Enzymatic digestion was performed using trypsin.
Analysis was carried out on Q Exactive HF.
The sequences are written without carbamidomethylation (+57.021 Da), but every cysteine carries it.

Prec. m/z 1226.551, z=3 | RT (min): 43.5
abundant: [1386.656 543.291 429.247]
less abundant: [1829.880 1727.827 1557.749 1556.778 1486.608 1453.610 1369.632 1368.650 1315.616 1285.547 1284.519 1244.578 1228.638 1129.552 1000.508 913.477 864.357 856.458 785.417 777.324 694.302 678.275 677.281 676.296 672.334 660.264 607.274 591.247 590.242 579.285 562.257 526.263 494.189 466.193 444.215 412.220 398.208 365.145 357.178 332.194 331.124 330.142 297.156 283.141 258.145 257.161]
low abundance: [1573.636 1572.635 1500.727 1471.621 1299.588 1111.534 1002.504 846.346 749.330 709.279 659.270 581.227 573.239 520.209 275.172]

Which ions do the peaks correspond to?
{"275.172": "y2 +QK", "332.194": "y3 +G", "429.247": "y4 +P", "543.291": "y5 +N", "672.334": "y6 +E", "785.417": "y7 +L", "856.458": "y8 +A", "913.477": "y9 +G", "1000.508": "y10 +S", "1129.552": "y11 +E", "1244.578": "y12 +D", "1315.616": "y13 +A", "1386.656": "y14 +A", "1727.827": "y18", "365.145": "b3 +YSN", "494.189": "b4 +E", "607.274": "b5 +I", "694.302": "b6 +S", "257.161": "y2-18", "258.145": "y2-17", "412.220": "y4-17", "526.263": "y5-17", "1111.534": "y11-18", "1368.650": "y14-18", "1369.632": "y14-17", "590.242": "b5-17", "676.296": "b6-18", "677.281": "b6-17", "466.193": "a4", "283.141": "PGQ internal", "330.142": "TGNG internal", "331.124": "SNE internal", "357.178": "NEI internal", "520.209": "PDGSY internal", "591.247": "PDGSYA internal"}

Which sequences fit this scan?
{"YSNEISPDGSYAWSYETGNGIAADESGALENPGQK": "very strong, 99%"}

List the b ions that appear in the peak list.
b3, b4, b5 and b6.